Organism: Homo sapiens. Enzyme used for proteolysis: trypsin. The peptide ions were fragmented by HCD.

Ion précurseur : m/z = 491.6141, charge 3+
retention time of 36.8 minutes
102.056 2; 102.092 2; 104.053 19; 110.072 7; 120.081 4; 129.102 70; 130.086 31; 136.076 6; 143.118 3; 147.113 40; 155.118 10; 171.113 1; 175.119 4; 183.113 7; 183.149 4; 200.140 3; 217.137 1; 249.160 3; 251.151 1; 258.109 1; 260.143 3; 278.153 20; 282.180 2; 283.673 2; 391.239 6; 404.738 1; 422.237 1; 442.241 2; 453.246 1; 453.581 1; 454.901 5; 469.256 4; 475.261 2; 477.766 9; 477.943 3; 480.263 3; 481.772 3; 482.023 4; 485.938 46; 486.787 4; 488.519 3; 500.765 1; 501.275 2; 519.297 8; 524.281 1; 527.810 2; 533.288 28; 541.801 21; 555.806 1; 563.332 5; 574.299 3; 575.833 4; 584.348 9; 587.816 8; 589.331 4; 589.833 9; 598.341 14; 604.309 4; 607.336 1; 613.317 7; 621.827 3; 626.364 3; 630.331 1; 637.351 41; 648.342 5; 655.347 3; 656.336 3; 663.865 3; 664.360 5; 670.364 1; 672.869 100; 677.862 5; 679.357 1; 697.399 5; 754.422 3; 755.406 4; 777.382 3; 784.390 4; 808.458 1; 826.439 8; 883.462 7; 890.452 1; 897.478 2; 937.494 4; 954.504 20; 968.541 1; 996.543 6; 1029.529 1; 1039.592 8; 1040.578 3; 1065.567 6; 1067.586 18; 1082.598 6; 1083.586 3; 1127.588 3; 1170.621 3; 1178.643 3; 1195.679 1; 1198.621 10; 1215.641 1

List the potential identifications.
KAVQRLEEQLMK [confident, 99%]

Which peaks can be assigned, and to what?
102.056: E immonium, 104.053: M immonium, 129.102: y1-H2O, 130.086: y1-NH3, 143.118: int. AV-CO, 147.113: y1, 171.113: int. AV, 183.113: b2-NH3, 200.140: b2, 258.109: int. EQ, 260.143: y2-H2O, 278.153: y2, 282.180: b3-NH3, 283.673: b5-NH3(2+), 391.239: y3, 404.738: b7-NH3(2+), 469.256: b8-NH3(2+), 485.938: p-NH3(3+), 519.297: y4, 533.288: b9-NH3(2+), 541.801: b9(2+), 587.816: y9(2+), 589.833: b10-NH3(2+), 598.341: b10(2+), 630.331: y5-H2O, 637.351: y10(2+), 648.342: y5, 655.347: b11-NH3(2+), 663.865: b11(2+), 664.360: y11-NH3(2+), 672.869: y11(2+), 777.382: y6, 1065.567: b9-NH3, 1082.598: b9, 1178.643: b10-NH3, 1195.679: b10